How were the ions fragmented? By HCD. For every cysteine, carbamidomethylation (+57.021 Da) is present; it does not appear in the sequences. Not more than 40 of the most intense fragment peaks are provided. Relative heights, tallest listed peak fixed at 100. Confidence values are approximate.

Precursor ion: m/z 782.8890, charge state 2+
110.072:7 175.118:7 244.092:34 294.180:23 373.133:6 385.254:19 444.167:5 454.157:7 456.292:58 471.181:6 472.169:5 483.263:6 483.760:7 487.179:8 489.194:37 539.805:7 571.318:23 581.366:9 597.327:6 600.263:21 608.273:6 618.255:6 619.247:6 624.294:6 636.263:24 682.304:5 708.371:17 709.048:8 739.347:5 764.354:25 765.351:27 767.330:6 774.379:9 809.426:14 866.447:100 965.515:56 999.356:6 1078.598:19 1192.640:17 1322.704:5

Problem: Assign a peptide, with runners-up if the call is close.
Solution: DQENLVGTHDAPIR [confident]

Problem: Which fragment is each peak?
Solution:
110.072: immonium H
175.118: y1
244.092: b2
373.133: b3
385.254: y3
456.292: y4
483.263: y9(2+)
483.760: y9(2+) isotope
487.179: b4
539.805: y10(2+)
571.318: y5
600.263: b5
682.304: b6-17
708.371: y6
774.379: prec-17(2+)
809.426: y7
866.447: y8
965.515: y9
1078.598: y10
1192.640: y11

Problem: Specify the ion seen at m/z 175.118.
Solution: The peak at m/z 175.118 is the ion y1, which here means the last residue (R), charge 1+.